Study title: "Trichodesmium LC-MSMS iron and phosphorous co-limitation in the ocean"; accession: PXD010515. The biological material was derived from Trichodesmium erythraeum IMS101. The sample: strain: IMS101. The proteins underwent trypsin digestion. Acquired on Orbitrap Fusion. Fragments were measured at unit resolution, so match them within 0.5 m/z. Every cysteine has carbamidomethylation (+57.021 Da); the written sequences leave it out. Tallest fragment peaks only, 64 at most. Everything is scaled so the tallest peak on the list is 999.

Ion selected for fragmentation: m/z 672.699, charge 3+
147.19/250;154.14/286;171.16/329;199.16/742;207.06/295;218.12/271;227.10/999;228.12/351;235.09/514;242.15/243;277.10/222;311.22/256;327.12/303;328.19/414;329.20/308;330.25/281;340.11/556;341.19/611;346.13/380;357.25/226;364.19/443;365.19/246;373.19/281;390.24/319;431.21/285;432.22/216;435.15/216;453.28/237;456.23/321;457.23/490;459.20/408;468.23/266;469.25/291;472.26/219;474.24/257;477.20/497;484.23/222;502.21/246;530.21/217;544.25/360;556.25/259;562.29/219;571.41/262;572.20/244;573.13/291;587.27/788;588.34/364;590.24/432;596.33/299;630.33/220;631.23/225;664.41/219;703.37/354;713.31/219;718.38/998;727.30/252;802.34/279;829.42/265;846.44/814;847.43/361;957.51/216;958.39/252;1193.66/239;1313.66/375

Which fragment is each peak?
147.19: y(1); 218.12: y(2); 346.13: y(3); 474.24: y(4); 587.27: y(5); 718.38: y(6); 846.44: y(7); 544.25: y(9) 2+; 1313.66: y(11); 227.10: b(2); 590.24: b(5); 703.37: b(6); 328.19: y(3)-H2O; 829.42: y(7)-NH3; 199.16: a(2); 562.29: a(5); 456.23: y(4)-H2O or b(8)-H2O 2+; 588.34: y(5) isotope; 847.43: y(7) isotope

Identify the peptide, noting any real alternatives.
1. LLSFEIPEIQQMLQQAK | 99%

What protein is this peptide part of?
WD-40 repeat (Tery_3206, Q10ZJ8), residues 109 to 125.

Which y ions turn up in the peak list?
y1, y2, y3, y4, y5, y6, y7, y9 and y11.

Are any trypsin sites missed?
No missed cleavages.

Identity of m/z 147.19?
Identity of m/z 147.19: y(1) - the last residue (K), charge 1+.